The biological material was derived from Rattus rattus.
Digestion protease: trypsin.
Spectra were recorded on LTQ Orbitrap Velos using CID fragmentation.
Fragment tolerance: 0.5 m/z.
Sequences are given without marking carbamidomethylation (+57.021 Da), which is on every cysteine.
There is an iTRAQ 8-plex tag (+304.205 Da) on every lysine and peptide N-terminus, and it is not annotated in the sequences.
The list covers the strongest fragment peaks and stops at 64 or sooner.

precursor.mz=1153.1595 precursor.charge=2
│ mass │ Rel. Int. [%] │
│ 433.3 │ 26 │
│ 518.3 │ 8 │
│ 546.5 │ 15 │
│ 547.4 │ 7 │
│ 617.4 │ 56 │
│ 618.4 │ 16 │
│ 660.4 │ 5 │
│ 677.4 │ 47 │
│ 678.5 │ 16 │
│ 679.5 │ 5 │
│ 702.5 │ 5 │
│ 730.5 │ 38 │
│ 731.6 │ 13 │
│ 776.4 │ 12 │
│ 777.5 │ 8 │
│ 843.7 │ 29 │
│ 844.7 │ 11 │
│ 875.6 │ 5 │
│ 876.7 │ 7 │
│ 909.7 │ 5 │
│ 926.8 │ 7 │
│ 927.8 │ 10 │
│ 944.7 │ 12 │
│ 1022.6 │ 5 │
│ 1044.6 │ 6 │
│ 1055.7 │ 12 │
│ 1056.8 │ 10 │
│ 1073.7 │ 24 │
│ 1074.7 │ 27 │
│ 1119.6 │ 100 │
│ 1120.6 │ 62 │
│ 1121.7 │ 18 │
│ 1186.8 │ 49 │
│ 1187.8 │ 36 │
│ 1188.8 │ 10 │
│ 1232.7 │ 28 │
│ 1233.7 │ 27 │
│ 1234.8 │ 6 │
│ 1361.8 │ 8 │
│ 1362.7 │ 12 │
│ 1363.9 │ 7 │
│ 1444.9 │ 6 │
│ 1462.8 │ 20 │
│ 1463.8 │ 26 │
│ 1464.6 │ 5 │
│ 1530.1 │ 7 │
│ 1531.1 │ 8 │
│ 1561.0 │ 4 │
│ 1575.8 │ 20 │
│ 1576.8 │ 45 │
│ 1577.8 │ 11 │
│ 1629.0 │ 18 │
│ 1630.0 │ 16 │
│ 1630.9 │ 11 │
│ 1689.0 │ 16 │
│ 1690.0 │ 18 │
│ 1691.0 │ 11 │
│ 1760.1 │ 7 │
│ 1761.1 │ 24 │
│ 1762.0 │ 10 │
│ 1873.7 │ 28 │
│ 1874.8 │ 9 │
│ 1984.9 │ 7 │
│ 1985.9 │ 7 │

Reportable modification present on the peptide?
No, there is none to report.

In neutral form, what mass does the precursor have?
The neutral mass is 2304.304 Da, from (m/z − 1.00728) × 2.

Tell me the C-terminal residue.
Arginine [R].

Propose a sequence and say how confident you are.
#1 QLAILTELPFVVPFEER (confidence 0.99)

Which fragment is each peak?
y3 or b1 at 433.3; a2 at 518.3; b2 at 546.5; b2 iso1 at 547.4; b3 at 617.4; b3 iso1 at 618.4; y5-NH3 at 660.4; y5 at 677.4; y5 iso1 at 678.5; a4 at 702.5; b4 at 730.5; b4 iso1 at 731.6; y6 at 776.4; y6 iso1 at 777.5; b5 at 843.7; b5 iso1 at 844.7; y7 at 875.6; b6-H2O at 926.8; b6 at 944.7; y8 at 1022.6; b7-H2O at 1055.7; b7 at 1073.7; y9 at 1119.6; y9 iso1 at 1120.6; b8 at 1186.8; b8 iso1 at 1187.8; y10 at 1232.7; y11 at 1361.8; y12-H2O at 1444.9; y12 at 1462.8; b11 at 1530.1; y13 at 1575.8; b12 at 1629.0; b12 iso1 at 1630.0; y14 at 1689.0; y14 iso1 at 1690.0; y15 at 1760.1

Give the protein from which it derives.
Ubiquitin-protein ligase E3C (Ube3c, D3ZHB7, Rattus norvegicus), residues 682 to 698; it is shared, with other genes numbering 1.

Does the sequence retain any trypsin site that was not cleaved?
No missed sites.